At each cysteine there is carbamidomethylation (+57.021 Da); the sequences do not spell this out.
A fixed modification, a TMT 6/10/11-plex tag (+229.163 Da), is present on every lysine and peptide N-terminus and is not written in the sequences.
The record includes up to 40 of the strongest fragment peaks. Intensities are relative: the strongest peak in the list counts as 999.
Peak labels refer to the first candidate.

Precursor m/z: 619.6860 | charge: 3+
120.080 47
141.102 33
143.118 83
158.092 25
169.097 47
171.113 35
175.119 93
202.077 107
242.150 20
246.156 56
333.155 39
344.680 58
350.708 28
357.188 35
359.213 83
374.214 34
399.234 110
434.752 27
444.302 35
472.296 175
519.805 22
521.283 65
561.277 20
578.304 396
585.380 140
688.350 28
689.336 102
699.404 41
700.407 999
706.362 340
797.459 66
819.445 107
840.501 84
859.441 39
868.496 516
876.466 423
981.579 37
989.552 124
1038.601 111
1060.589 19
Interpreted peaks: {"175.119": "y1 +R", "246.156": "y2 +A", "374.214": "y3 +Q", "521.283": "y4 +F", "578.304": "y5 +G", "706.362": "y6 +Q", "819.445": "y7 +L", "876.466": "y8 +G", "989.552": "y9 +L", "1060.589": "y10 +A", "359.213": "b1 +E", "472.296": "b2 +I", "585.380": "b3 +I", "700.407": "b4 +D", "797.459": "b5 +P", "868.496": "b6 +A", "981.579": "b7 +L", "1038.601": "b8 +G", "158.092": "y1-NH3", "357.188": "y3-NH3", "561.277": "y5-NH3", "689.336": "y6-NH3", "859.441": "y8-NH3", "444.302": "a2", "840.501": "a6", "141.102": "internal-PA-CO", "143.118": "internal-LG-CO", "169.097": "internal-PA", "171.113": "internal-LG", "242.150": "internal-LQ", "333.155": "internal-QGF", "120.080": "immonium F"}
Putative peptide: EIIDPALGLQGFQAR (65%); ELIDPAIGLQGFQAR (35%)
Measured neutral mass: 1856.036 Da

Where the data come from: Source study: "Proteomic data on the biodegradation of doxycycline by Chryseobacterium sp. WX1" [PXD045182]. This one is from Chryseobacterium sp. P567. Conditions of this sample: strain: WX1; material: cells; time: 24 h; medium: doxycycline degradation medium. Enzyme used for proteolysis: trypsin. These are HCD spectra acquired on Orbitrap Exploris 480.